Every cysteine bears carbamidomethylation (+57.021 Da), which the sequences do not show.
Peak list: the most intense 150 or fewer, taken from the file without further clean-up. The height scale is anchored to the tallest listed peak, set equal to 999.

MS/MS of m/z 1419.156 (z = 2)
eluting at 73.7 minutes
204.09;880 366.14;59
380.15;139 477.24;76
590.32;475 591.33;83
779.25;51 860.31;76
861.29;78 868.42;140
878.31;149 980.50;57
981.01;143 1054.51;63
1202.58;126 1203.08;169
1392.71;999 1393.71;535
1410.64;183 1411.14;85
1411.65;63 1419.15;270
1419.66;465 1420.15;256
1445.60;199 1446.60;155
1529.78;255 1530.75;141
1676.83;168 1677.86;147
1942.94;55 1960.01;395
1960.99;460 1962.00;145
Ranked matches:
1. CGTDGCQVPSVFHPQLSVYDISSQR (good)
Modifications: only the fixed ones
Chemical formula: C120H185N35O41S2
Theoretical neutral mass: 2836.2909 Da
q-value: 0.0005
Ions assigned: y4 477.24, y5 590.32, y5 M+1 591.33, b7 779.25, b8-H2O 860.31, b8-NH3 861.29, y7 868.42, b8 878.31, y17 2+ 980.50, y9 1054.51, y21 2+ 1202.58, y21 2+ M+1 1203.08, y12 1392.71, y12 M+1 1393.71, precursor-NH3 2+ 1410.64, precursor-NH3 2+ M+1 1411.14, precursor-NH3 2+ M+2 1411.65, precursor 2+ 1419.15, precursor 2+ M+1 1419.66, precursor 2+ M+2 1420.15, b13 1445.60, b13 M+1 1446.60, y13 1529.78, y14 1676.83, y17-NH3 1942.94, y17 1960.01

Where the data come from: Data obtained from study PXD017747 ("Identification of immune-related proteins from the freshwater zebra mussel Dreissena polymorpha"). This sample is of Dreissena polymorpha origin. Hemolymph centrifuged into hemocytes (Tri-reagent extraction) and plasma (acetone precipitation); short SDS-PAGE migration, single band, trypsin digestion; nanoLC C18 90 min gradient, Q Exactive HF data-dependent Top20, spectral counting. Proteins were digested with trypsin. Spectra were acquired on Q Exactive HF.